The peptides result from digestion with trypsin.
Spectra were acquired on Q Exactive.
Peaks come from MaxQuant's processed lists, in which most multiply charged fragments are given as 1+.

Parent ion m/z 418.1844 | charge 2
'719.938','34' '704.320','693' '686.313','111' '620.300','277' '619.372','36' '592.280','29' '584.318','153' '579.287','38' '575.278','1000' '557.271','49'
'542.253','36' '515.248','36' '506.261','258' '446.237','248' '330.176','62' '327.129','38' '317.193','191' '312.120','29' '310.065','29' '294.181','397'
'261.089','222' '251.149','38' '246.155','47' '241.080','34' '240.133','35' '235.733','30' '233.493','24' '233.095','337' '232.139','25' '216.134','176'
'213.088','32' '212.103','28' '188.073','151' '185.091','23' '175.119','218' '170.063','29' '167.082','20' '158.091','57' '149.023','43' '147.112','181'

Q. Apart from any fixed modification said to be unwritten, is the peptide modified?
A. Negative.

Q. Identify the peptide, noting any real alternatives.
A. MEEEAAR (firm, 99%)

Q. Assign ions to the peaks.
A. y1-NH3 = 158.091; y1 = 175.119; a2 = 233.095; y2 = 246.155; b2 = 261.089; y3 = 317.193; y4 = 446.237; y5-H2O = 557.271; y5 = 575.278; y6-H2O = 686.313; y6 = 704.320

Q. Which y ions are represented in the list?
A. y1, y2, y3, y4, y5 and y6.

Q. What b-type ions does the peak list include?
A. b2.